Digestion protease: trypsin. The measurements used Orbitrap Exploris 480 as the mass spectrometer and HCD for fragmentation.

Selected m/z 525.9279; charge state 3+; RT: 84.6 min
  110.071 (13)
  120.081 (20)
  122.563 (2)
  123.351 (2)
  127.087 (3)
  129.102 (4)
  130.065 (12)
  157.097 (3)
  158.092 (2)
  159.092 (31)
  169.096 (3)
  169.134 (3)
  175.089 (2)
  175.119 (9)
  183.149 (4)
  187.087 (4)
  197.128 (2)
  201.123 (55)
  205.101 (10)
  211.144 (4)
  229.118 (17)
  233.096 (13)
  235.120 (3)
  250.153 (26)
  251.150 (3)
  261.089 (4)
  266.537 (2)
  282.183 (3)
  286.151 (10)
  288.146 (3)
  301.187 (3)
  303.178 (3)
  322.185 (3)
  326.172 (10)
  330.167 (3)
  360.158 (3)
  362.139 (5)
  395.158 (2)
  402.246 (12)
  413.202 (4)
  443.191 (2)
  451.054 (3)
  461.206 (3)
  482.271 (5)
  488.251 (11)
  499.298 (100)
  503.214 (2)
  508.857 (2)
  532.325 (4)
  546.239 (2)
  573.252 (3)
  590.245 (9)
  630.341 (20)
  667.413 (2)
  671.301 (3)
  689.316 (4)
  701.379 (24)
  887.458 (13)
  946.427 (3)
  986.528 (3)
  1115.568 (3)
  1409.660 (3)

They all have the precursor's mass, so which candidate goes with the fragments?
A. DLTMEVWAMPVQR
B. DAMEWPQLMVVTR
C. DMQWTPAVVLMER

Candidate A, DLTMEVWAMPVQR. Matched fragment ions of the b and y series: 16 for A, 2 for B and 1 for C.

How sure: firm, 99%
Annotated peaks: 158.09: y1-NH3 | 159.09: immonium W | 169.13: internal PV-CO | 175.12: y1 | 197.13: internal PV | 201.12: a2 | 205.10: internal TM-CO | 229.12: b2 | 233.10: internal TM | 250.15: y4++ | 261.09: internal ME | 286.15: y2-NH3 | 303.18: y2 | 330.17: b3 | 360.16: internal MEV | 362.14: internal TME | 402.25: y3 | 443.19: b4-H2O | 461.21: b4 | 482.27: y4-NH3 | 499.30: y4 | 546.24: internal MEVW | 590.25: b5 | 630.34: y5 | 671.30: b6-H2O | 689.32: b6 | 701.38: y6 | 887.46: y7 | 946.43: b8 | 986.53: y8 | 1115.57: y9